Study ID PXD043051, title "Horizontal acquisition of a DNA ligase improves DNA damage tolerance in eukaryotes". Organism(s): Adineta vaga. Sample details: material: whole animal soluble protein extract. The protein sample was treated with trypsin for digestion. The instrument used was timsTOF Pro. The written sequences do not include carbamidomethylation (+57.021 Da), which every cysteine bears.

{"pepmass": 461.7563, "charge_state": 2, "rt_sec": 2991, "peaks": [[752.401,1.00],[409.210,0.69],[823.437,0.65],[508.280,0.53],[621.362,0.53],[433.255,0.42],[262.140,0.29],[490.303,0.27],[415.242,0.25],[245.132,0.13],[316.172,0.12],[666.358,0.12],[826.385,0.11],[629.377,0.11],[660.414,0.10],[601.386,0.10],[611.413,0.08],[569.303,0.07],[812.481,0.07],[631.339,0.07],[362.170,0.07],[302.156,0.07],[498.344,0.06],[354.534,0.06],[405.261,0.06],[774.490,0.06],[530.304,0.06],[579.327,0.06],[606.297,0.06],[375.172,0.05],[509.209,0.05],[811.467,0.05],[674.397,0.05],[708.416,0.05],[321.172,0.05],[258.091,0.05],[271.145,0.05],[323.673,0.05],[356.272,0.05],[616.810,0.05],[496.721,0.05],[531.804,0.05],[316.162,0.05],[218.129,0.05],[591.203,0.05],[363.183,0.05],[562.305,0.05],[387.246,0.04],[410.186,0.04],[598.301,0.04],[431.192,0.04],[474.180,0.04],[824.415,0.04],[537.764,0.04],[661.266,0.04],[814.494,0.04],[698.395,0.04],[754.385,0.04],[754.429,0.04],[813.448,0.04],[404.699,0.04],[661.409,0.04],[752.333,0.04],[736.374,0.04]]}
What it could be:
1. VAMLVFDK - 0.99
Modified residues: none
Molecular formula: C43H71N9O11S
Calculated mass: 921.4994 Da
Explained intensity: 56%
Cleavages seen: 6 of 7
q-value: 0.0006
Fragment assignments: 245.13 [int(ML)], 262.14 [y2], 302.16 [b3], 316.17 [int(AML)], 362.17 [int(VFD)], 387.25 [a4], 409.21 [y3], 415.24 [b4], 508.28 [y4], 621.36 [y5], 752.40 [y6], 823.44 [y7]